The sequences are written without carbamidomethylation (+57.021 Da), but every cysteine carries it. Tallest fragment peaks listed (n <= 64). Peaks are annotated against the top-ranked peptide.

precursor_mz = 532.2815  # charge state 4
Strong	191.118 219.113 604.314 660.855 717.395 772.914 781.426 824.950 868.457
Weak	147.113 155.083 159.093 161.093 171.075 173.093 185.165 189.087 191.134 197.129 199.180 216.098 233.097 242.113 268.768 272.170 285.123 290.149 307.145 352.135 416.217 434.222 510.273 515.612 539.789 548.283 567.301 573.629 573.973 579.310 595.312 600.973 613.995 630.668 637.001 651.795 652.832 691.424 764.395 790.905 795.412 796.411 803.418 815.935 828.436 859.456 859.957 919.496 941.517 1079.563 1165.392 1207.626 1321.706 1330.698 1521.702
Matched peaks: {"147.113": "y(1)", "434.222": "y(4)", "828.436": "y(7)", "941.517": "y(8)", "539.789": "y(9)++", "1207.626": "y(10)", "604.314": "y(10)++", "660.855": "y(11)++", "717.395": "y(12)++", "781.426": "y(13)++", "824.950": "y(14)++", "868.457": "y(15)++", "579.310": "y(15)+++", "219.113": "b(2)", "290.149": "b(3)", "919.496": "b(9)", "416.217": "y(4)-H2O", "595.312": "y(10)-H2O++", "772.914": "y(13)-NH3++", "815.935": "y(14)-H2O++", "859.456": "y(15)-H2O++", "859.957": "y(15)-NH3++", "191.118": "a(2)", "155.083": "AT-H2O internal", "161.093": "TS-CO internal", "171.075": "TS-H2O internal", "173.093": "AT internal", "189.087": "TS internal", "216.098": "SQ internal"}
Possible peptides:
1) AFATSSQLIEHIRTHTGEK (confidence 99%)
Modified residues: none
Molecular formula: C92H148N28O30
Share of listed intensity explained: 77%
Organism: Homo sapiens
Residues whose order the peaks leave open: A1-F2, R13-H15, T16-E18

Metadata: Derived from Homo sapiens. Sample conditions: strain: U2OS; treatment: hydroxyurea; time: 2 h; extract: His10-SUMO-2 conjugate purification (denaturing). The digesting enzyme was trypsin. Fragmentation = HCD.